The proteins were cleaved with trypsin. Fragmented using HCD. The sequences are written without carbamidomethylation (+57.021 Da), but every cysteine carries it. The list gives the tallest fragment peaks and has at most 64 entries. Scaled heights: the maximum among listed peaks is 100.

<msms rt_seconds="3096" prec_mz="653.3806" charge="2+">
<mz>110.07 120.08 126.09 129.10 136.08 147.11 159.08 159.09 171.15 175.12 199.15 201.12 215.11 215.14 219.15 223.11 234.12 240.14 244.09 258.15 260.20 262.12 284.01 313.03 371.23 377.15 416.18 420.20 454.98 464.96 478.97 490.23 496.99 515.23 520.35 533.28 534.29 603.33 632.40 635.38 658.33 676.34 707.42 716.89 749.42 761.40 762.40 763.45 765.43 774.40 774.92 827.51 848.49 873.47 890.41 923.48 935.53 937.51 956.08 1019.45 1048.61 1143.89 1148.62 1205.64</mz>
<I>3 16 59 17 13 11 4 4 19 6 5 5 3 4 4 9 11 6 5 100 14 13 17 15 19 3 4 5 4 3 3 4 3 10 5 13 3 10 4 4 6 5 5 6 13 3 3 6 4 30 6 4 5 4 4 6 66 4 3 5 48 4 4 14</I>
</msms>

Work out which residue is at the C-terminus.
Lysine (K).

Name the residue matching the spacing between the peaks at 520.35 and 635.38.
Difference 115.03, in line with aspartate (D) (residue mass 115.03).

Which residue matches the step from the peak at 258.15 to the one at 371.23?
A difference of 113.08 is observed; it matches leucine or isoleucine (L/I), residue mass 113.08.

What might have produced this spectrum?
[Acetyl]-SKISVNDFIIK
Confidence: 95%
Alternatives: SK[Acetyl]ISVNDFIIK 5%

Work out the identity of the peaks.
[(120.08, "imm(F)"), (129.10, "y1-H2O"), (147.11, "y1"), (201.12, "internal IS"), (240.14, "b2-H2O"), (258.15, "b2"), (260.20, "y2"), (371.23, "b3"), (377.15, "internal NDF"), (416.18, "internal SVND"), (490.23, "internal NDFI"), (520.35, "y4"), (635.38, "y5"), (749.42, "y6"), (848.49, "y7"), (935.53, "y8"), (1048.61, "y9")]

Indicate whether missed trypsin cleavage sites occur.
The peptide has 1, after K2.

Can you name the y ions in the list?
y1, y2, y4, y5, y6, y7, y8 and y9.

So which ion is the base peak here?
Peak at m/z 258.15, assigned b2: the first 2 residues (SK), charge 1+.